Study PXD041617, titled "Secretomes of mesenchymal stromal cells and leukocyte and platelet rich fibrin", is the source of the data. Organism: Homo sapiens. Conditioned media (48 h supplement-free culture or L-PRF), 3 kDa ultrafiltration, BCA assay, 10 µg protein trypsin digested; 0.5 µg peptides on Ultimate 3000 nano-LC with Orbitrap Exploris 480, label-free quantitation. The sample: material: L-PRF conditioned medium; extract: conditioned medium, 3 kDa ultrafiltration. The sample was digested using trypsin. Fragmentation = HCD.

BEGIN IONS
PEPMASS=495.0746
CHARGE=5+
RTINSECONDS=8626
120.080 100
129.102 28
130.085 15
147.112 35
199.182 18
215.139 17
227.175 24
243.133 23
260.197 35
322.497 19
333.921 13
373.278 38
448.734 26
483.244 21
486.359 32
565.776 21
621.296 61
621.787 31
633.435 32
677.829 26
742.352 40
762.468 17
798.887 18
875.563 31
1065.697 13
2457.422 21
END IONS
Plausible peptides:
1) KPLHYAADC[Carbamidomethyl]GQLEILEFLLLK (0.99)
Modified residues: carbamidomethylation on C9
Molecular formula: C115H183N27O31S
Backbone bonds with an ion: 11 of 20
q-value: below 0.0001
Source protein: Myotrophin (MTPN, P58546)
Taxon: Homo sapiens
Measured neutral mass: 2470.337 Da
Residues the ladder does not order: K1-D8, C9-Q11
Matched peaks: 147.11 is y(1) +K, 260.20 is y(2) +L, 373.28 is y(3) +L, 486.36 is y(4) +L, 633.44 is y(5) +F, 762.47 is y(6) +E, 875.56 is y(7) +L, 448.73 is b(8)++, 621.30 is b(11)++ +C[Carbamidomethyl]GQ, 677.83 is b(12)++ +L, 742.35 is b(13)++ +E, 798.89 is b(14)++ +I, 129.10 is y(1)-H2O, 130.09 is y(1)-NH3, 215.14 is internal LE-CO, 227.18 is internal IL, 243.13 is internal LE, 120.08 is imm. F